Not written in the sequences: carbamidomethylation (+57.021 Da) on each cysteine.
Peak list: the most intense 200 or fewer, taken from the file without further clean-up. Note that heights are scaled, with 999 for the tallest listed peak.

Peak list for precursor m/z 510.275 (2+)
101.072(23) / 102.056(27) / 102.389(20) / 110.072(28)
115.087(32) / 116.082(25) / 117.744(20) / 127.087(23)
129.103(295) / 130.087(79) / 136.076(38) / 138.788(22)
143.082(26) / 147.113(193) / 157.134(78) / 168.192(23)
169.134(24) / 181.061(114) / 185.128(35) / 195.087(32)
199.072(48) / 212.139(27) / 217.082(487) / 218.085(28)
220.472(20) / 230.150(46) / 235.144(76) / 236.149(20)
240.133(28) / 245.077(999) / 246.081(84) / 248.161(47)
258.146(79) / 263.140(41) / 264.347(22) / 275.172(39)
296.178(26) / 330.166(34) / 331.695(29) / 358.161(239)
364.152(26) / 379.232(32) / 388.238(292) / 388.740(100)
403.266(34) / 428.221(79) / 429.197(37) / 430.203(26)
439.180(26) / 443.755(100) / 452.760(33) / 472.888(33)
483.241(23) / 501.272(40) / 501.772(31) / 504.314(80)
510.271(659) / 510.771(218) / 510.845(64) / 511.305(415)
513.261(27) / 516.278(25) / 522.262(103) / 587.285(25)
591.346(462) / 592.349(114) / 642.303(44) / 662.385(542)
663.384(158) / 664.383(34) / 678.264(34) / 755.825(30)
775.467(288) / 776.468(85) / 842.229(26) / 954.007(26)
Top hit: DELASTKQK
Match confidence: confident
Elemental formula: C42H74N12O17
Theoretical neutral mass: 1018.5295 Da
Bonds covered: 8 of 8
Protein match: B-cell receptor-associated protein 31 (BCAP31, P51572)
Protein positions: 193-201
Marked peaks: y1 (147.113) | y2 (275.172) | y3 (403.266) | y4 (504.314) | y5 (591.346) | y5++ (296.178) | y6 (662.385) | y6++ (331.695) | y7 (775.467) | y7++ (388.238) | y8++ (452.760) | b2 (245.077) | b3 (358.161) | b4 (429.197) | y1-H2O (129.103) | y1-NH3 (130.087) | y2-NH3 (258.146) | y7-H2O++ (379.232) | y8-H2O++ (443.755) | a2 (217.082) | a3 (330.166) | precursor-H2O++ (501.272) | precursor++ (510.271) | internal LA-CO (157.134) | internal LA (185.128) | internal TK-H2O (212.139) | internal TK (230.150) | imm(Q) (101.072) | imm(E) (102.056) | a2 isotope (218.085) | b2 isotope (246.081) | y7++ isotope (388.740) | precursor-H2O++ isotope (501.772) | precursor++ isotope (510.771) | y5 isotope (592.349) | y6 isotope (663.384) | y6 2nd isotope (664.383) | y7 isotope (776.468)

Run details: This sample is of Homo sapiens origin. Experimental condition: method: Q Exactive, LC-MS/MS. The proteins had been digested by trypsin. Peptides were fragmented with HCD.